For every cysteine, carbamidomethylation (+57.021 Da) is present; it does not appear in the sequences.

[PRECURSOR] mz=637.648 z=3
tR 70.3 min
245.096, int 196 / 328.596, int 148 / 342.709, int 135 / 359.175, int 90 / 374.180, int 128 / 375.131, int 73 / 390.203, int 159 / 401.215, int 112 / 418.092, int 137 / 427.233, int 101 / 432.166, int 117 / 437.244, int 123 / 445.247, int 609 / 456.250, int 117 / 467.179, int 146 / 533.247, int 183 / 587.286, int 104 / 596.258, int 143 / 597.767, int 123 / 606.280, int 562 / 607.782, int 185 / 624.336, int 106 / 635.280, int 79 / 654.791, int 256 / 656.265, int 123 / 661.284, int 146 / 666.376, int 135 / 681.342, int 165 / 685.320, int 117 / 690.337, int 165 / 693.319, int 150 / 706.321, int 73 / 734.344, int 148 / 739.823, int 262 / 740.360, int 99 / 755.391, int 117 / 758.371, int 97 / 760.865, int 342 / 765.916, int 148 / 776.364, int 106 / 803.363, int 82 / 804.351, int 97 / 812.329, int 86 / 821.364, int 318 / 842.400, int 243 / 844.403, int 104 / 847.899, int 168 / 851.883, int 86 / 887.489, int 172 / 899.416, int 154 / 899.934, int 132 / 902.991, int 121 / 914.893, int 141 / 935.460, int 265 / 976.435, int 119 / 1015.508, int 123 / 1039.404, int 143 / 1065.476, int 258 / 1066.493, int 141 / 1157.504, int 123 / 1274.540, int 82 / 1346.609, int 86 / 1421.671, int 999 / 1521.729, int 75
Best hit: INYVINEMITNHMYR [firm]
Mods: none
Calculated mass: 1909.9179 Da
Share of listed intensity explained: 35%
Residues whose order the peaks leave open: M8-I9, T10-N11, H12-R15
Explained peaks: 375.131 = int NEM; 432.166 = int HMY; 533.247 = y8++; 597.767 = y9++; 606.280 = y4; 654.791 = y10++; 760.865 = y12++; 803.363 = y6-H2O; 804.351 = y6-NH3; 821.364 = y6; 842.400 = y13++; 899.416 = y14++; 1065.476 = y8; 1421.671 = y11

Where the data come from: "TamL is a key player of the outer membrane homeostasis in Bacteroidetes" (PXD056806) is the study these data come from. Sample source (organism): Flavobacterium johnsoniae. The sample: medium: CYE medium. Proteins were proteolysed with trypsin. Run on timsTOF Pro.